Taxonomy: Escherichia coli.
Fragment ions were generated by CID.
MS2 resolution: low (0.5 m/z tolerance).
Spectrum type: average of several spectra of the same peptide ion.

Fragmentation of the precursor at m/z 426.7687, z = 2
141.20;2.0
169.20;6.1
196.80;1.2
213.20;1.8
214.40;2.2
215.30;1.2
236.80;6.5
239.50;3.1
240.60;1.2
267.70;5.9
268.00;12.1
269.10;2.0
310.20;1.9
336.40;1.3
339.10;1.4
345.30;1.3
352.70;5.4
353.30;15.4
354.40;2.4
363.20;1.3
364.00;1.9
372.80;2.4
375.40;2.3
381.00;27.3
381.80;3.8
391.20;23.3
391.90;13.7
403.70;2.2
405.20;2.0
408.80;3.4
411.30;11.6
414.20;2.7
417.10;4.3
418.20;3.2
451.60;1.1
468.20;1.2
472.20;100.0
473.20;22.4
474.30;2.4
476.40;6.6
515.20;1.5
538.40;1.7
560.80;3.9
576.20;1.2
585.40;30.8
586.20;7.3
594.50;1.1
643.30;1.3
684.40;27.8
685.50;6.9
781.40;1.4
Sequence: APVIPVTR [0.99]
Modifications: none; Molecular formula: C39H69N11O10; Intensity explained: 70%; Backbone bonds with an ion: 4 of 7; Protein match: Uncharacterized HTH-type transcriptional regulator YdcR (ydcR, P77730); Location: 76-83; Protein's organism: Escherichia coli; Order not fixed by the main ion series: P5-R8
Explained peaks:
141.20;2.0 "a2+"
169.20;6.1 "b2+"
196.80;1.2 "unknown"
213.20;1.8 "unknown"
214.40;2.2 "unknown"
215.30;1.2 "unknown"
236.80;6.5 "y4++"
239.50;3.1 "unknown"
240.60;1.2 "unknown"
267.70;5.9 "unknown"
268.00;12.1 "b3+"
269.10;2.0 "unknown"
310.20;1.9 "unknown"
336.40;1.3 "unknown"
339.10;1.4 "unknown"
345.30;1.3 "unknown"
352.70;5.4 "unknown"
353.30;15.4 "a4+"
354.40;2.4 "unknown"
363.20;1.3 "unknown"
364.00;1.9 "unknown"
372.80;2.4 "unknown"
375.40;2.3 "unknown"
381.00;27.3 "b4+"
381.80;3.8 "unknown"
391.20;23.3 "y7++"
391.90;13.7 "unknown"
403.70;2.2 "unknown"
405.20;2.0 "unknown"
408.80;3.4 "unknown"
411.30;11.6 "unknown"
414.20;2.7 "unknown"
417.10;4.3 "unknown"
418.20;3.2 "unknown"
451.60;1.1 "unknown"
468.20;1.2 "unknown"
472.20;100.0 "y4+"
473.20;22.4 "y4+ iso1"
474.30;2.4 "unknown"
476.40;6.6 "unknown"
515.20;1.5 "unknown"
538.40;1.7 "unknown"
560.80;3.9 "unknown"
576.20;1.2 "unknown"
585.40;30.8 "y5+"
586.20;7.3 "unknown"
594.50;1.1 "unknown"
643.30;1.3 "unknown"
684.40;27.8 "y6+"
685.50;6.9 "y6+ iso1"
781.40;1.4 "unknown"